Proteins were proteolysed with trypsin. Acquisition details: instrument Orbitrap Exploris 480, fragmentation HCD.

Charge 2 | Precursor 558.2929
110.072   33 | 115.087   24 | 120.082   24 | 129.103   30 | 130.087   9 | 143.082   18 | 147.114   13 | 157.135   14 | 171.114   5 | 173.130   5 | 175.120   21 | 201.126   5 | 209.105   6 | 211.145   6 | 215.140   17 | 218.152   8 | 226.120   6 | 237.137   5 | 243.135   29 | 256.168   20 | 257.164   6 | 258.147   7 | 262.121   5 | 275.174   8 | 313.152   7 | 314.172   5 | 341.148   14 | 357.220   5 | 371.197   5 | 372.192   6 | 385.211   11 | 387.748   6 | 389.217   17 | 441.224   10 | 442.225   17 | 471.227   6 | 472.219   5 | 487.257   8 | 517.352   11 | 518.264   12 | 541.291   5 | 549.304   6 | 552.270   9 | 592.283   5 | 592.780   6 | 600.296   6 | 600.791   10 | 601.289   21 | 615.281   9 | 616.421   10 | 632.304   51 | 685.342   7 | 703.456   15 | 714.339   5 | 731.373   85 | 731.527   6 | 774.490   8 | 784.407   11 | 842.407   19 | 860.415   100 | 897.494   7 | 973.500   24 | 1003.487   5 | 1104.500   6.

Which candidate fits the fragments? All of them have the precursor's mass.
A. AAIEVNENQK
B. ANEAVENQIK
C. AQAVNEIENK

The answer is A, AAIEVNENQK. Matched b and y ions per candidate: 12 for A, 1 for B and 1 for C.

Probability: 99%
Identified fragments: a2 (115.087), y1-18 (129.103), y1-17 (130.087), b2 (143.082), y1 (147.114), int. IE-28 (215.140), int. IE (243.135), b3 (256.168), y2-18 (257.164), y2-17 (258.147), y2 (275.174), int. AIE (314.172), y3-17 (372.192), b4 (385.211), y3 (389.217), y8^2 (487.257), y4 (518.264), y5-17 (615.281), y5 (632.304), y6-17 (714.339), y6 (731.373), y7-18 (842.407), y7 (860.415), y8 (973.500)